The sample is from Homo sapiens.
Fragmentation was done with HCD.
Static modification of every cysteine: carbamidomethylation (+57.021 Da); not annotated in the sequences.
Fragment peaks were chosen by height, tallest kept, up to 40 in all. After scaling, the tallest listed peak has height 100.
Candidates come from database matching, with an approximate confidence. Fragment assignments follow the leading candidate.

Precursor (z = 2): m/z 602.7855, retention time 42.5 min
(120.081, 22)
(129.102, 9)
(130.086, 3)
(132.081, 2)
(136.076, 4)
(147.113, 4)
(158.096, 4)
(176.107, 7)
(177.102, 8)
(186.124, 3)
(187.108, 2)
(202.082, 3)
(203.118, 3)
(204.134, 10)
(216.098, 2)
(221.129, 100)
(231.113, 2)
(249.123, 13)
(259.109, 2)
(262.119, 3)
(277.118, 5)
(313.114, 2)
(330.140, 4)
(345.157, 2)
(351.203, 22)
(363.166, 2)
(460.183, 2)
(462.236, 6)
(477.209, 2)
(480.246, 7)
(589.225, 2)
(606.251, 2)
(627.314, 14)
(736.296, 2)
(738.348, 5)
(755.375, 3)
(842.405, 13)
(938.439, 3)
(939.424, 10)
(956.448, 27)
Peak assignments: 221.129 a2; 956.448 y8; 120.081 imm F; 351.203 y3; 627.314 y5; 842.405 y7; 249.123 b2; 204.134 y2; 939.424 y8-NH3; 129.102 y1-H2O; 480.246 y4; 462.236 y4-H2O; 738.348 y6-NH3; 277.118 internal FE; 330.140 internal NSQ; 147.113 y1; 186.124 y2-H2O; 262.119 internal FN; 202.082 internal NS; 938.439 y8-H2O; 130.086 y1-NH3; 755.375 y6; 477.209 internal FNSQ; 231.113 b2-H2O; 345.157 b3-H2O; 363.166 b3; 216.098 internal SQ; 187.108 y2-NH3; 259.109 internal FE-H2O
Hits:
1. TFNSQFEFGK (99%)
Mods: none
Chemical formula: C56H77N13O17
Share of listed intensity explained: 89%
Cleavages seen: 8 of 9
Protein: Growth/differentiation factor 9 (GDF9, O60383)
Protein positions: 198-207
Taxon: Homo sapiens
Order taken from the database: T1-F2